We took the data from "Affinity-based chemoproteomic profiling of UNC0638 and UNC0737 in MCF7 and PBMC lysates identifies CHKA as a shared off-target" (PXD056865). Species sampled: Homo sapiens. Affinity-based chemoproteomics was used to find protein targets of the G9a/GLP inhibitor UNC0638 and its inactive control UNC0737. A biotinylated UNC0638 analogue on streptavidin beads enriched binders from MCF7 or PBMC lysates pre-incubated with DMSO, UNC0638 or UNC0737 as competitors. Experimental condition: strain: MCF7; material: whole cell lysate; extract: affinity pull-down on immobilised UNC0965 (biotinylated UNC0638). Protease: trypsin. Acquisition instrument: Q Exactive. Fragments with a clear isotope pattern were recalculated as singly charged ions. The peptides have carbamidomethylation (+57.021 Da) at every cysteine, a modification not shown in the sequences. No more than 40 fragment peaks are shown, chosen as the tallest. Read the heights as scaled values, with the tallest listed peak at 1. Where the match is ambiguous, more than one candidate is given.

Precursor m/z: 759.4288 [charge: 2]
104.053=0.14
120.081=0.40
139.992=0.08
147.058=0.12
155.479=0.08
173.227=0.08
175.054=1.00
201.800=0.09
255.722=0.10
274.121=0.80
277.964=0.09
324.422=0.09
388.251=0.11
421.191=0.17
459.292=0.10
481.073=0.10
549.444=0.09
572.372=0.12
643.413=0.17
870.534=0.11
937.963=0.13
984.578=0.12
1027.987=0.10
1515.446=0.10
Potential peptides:
1. (+43.01)-MVFINNIALAQIK: 90%
Modified residues: carbamylation on the N-terminus
Formula: C69H116N18O18S
Calculated mass: 1516.8436 Da
Mass error: -0.3 ppm
Matched intensity: 75%
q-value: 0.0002
Protein: Leucine-rich PPR motif-containing protein, mitochondrial (LRPPRC, P42704)
Protein's organism: Homo sapiens
Measured neutral mass: 1516.843 Da
Order not shown by the fragments: N6-I7, Q11-K13
Ions assigned:
104.053=0.14 <imm M>
120.081=0.40 <imm F>
139.992=0.08 <n/a>
147.058=0.12 <a1+>
155.479=0.08 <n/a>
173.227=0.08 <n/a>
175.054=1.00 <b1+>
201.800=0.09 <n/a>
255.722=0.10 <n/a>
274.121=0.80 <b2+>
277.964=0.09 <n/a>
324.422=0.09 <n/a>
388.251=0.11 <y3+>
421.191=0.17 <b3+>
459.292=0.10 <y4+>
481.073=0.10 <n/a>
549.444=0.09 <n/a>
572.372=0.12 <y5+>
643.413=0.17 <y6+>
870.534=0.11 <y8+>
937.963=0.13 <n/a>
984.578=0.12 <y9+>
1027.987=0.10 <n/a>
1515.446=0.10 <n/a>